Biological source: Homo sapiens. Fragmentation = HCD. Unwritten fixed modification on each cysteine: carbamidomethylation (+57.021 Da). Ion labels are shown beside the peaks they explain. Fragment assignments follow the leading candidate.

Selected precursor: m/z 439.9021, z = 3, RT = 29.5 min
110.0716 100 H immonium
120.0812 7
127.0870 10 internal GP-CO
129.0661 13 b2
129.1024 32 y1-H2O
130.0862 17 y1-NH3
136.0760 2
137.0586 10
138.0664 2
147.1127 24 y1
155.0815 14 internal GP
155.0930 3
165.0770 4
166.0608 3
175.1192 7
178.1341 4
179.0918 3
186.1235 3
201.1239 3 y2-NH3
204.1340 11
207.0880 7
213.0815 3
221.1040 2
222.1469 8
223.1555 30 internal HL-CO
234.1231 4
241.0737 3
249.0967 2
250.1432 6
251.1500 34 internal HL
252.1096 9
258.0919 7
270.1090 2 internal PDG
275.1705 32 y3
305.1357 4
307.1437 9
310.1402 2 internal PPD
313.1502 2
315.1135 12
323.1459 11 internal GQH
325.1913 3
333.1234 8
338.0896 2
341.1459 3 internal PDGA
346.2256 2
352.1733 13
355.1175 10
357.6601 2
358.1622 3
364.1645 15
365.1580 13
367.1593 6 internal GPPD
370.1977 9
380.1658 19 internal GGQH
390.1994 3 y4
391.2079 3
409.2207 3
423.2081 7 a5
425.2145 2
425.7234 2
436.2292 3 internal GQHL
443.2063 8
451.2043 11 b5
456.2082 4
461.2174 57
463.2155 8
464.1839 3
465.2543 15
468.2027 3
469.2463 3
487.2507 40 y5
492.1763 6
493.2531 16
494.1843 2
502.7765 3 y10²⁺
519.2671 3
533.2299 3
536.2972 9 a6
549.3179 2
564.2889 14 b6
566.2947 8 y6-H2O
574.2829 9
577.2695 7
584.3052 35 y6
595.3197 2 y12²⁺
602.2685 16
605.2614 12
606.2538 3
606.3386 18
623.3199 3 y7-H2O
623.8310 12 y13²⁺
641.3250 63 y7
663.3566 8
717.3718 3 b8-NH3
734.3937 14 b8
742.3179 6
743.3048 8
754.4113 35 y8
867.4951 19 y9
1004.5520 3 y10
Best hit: AGGQHLLGPPDGAK
Confidence in the match: 99%
Competing matches: none
Chemical formula: C57H92N18O18
Theoretical neutral mass: 1316.6837 Da
Matched intensity: 59%
Bonds covered: 11 of 13
Organism: Homo sapiens
Order not fixed by the main ion series: G3-Q4, G12-A13